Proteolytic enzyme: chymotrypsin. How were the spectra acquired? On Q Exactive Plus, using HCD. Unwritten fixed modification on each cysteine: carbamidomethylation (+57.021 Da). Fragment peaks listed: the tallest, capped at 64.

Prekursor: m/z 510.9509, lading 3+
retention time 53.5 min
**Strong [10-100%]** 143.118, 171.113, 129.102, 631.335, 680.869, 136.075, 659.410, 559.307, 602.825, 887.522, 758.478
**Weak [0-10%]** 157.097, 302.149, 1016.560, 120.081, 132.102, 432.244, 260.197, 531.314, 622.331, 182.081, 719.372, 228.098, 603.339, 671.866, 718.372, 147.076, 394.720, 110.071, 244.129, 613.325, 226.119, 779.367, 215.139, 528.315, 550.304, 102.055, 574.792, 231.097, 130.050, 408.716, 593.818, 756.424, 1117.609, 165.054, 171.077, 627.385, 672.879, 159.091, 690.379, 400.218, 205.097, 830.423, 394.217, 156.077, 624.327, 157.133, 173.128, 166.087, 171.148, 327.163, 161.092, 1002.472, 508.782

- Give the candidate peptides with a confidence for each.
  AVVGSTEEVKVGN[Deamidated]KL (98%)

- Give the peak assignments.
  - imm E, 102.055
- internal-VG-CO, 129.102
- y1, 132.102
- a2, 143.118
- internal-VG, 157.097
- b2, 171.113
- internal-TE, 231.097
- internal-N[Deamidated]K, 244.129
- y2, 260.197
- internal-KVGN[Deamidated], 400.218
- y4, 432.244
- y9 2+, 508.782
- y5, 531.314
- b11 2+, 550.304
- y10 2+, 559.307
- y11-H2O 2+, 593.818
- y11 2+, 602.825
- y12-H2O 2+, 622.331
- y12 2+, 631.335
- y6, 659.410
- y13-H2O 2+, 671.866
- y13 2+, 680.869
- y7, 758.478
- y8, 887.522
- y9, 1016.560
- y10, 1117.609

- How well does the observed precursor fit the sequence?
  m/z calculated: 510.9506. Resulting error: +0.5 ppm.

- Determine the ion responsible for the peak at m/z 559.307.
  m/z 559.307: y10 2+, the last 10 residues (TEEVKVGNKL), charge 2+.

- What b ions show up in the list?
  b2 and b11.